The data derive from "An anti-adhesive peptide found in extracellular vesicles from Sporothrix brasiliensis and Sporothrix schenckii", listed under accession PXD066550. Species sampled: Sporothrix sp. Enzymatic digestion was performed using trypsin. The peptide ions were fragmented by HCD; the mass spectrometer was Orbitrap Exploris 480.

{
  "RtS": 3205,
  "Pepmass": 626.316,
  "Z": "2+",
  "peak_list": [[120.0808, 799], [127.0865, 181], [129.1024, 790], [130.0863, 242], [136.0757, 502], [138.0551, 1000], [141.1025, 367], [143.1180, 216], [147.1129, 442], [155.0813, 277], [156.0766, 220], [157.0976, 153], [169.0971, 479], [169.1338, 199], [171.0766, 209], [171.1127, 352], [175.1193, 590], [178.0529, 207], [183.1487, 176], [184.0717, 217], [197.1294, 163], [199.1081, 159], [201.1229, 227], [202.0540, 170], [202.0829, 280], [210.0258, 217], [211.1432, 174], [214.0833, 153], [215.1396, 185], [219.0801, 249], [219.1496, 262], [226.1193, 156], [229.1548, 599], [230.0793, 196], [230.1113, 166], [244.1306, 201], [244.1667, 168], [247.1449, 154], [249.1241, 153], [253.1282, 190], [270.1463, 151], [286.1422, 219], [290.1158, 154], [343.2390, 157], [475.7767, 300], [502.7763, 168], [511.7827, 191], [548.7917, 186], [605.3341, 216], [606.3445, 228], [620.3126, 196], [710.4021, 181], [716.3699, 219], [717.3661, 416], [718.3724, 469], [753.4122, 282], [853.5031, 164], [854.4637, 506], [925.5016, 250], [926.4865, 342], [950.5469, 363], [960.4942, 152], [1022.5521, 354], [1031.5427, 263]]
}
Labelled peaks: 120.0808 is imm F; 129.1024 is y1-H2O; 130.0863 is y1-NH3; 147.1129 is y1; 202.0829 is a2; 230.0793 is b2; 270.1463 is int PAT; 502.7763 is y10-H2O++; 511.7827 is y10++; 606.3445 is y6; 753.4122 is y7; 854.4637 is y8; 925.5016 is y9; 1022.5521 is y10
Peptide candidates:
1. NDPATFATSLSK (confident, 99%)
PTMs: none
Formula: C54H86N14O20
Theoretical neutral mass: 1250.6143 Da
Explained intensity: 27%
Backbone bonds with an ion: 6 of 11
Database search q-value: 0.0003
Observed mass: 1250.617 Da
Residues whose order the peaks leave open: N1-D2, A7-S11